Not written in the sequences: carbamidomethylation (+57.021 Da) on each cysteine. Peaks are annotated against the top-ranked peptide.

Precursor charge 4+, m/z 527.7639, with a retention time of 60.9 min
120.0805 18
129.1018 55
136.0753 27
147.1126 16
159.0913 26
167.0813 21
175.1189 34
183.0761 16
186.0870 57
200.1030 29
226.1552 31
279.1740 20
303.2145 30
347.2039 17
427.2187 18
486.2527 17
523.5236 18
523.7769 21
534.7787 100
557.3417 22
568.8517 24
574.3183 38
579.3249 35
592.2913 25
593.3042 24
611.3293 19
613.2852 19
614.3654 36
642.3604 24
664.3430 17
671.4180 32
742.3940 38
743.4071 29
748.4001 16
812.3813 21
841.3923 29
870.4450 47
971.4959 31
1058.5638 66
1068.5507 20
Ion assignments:
175.1189 y1
303.2145 y2
579.3249 y4
742.3940 y5
870.4450 y6
971.4959 y7
486.2527 y7(2+)
1068.5507 y8
534.7787 y8(2+)
592.2913 y9(2+)
200.1030 b2
812.3813 b7
427.2187 y6-17(2+)
183.0761 b2-17
226.1552 int KP
120.0805 imm F
136.0753 imm Y
Best hit: AQKPEEELDPTQYFEKR
Reliability: 99%
Could also be: none in contention
Precursor error: +2.0 ppm | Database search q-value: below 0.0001 | Protein: Lysine--tRNA ligase (TGME49_205710, S8F2I2) | Species: Toxoplasma gondii | Neutral mass: 2107.026 Da | Stretches of unproven order: A1-Q2, K3-E7, F14-E15

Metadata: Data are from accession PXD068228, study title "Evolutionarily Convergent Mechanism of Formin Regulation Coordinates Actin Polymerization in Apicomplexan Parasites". Sample source (organism): Toxoplasma gondii ME49. Recorded for this sample: strain: ME49; extract: in-gel tryptic digest. Digestion was done with trypsin. Source instrument: Orbitrap Eclipse.